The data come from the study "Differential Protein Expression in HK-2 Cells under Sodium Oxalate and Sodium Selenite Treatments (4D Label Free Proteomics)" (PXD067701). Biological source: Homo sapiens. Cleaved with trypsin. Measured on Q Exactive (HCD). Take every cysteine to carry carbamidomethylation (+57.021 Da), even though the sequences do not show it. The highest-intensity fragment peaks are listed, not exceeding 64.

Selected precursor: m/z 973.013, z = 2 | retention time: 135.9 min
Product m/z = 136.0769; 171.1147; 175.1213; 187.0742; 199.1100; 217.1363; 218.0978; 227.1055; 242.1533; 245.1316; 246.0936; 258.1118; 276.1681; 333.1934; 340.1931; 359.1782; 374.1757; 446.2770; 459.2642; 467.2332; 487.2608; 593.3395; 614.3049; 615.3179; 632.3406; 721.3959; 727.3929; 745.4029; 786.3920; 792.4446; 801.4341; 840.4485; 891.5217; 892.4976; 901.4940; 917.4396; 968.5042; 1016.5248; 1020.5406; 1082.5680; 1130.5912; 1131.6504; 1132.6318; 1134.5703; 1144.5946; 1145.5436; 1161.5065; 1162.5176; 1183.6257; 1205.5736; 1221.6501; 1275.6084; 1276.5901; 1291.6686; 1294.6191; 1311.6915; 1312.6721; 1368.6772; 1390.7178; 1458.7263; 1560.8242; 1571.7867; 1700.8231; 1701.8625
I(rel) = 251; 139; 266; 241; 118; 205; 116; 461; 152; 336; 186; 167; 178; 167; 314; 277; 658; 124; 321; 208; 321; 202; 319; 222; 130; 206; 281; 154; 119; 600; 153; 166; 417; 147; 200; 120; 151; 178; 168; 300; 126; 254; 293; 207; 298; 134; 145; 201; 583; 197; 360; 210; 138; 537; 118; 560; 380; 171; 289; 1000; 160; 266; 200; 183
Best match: FPEIFQTNQLLFYER
Match probability: 99%
Other contenders: none
Molecular formula: C93H133N21O25
Calculated mass: 1943.9781 Da
Intensity explained: 39%
Cleavages seen: 12 of 14
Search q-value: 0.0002
Protein match: SHC SH2 domain-binding protein 1 (SHCBP1, Q8NEM2)
Taxon: Homo sapiens
Observed mass: 1944.011 Da
Peptide ends: one end was not made by the enzyme
Order not shown by the fragments: F1-P2, Y13-E14
Peak annotations:
- y11+, 1458.7263
- b3+, 374.1757
- y9+, 1183.6257
- y10+, 1311.6915
- b2+, 245.1316
- b4+, 487.2608
- a4+, 459.2642
- y4+, 614.3049
- int PEI, 340.1931
- y8+, 1082.5680
- y5+, 727.3929
- y1+, 175.1213
- imm. Y, 136.0769
- int PEIFQ, 615.3179
- y3+, 467.2332
- a2+, 217.1363
- y6+, 840.4485
- y7+, 968.5042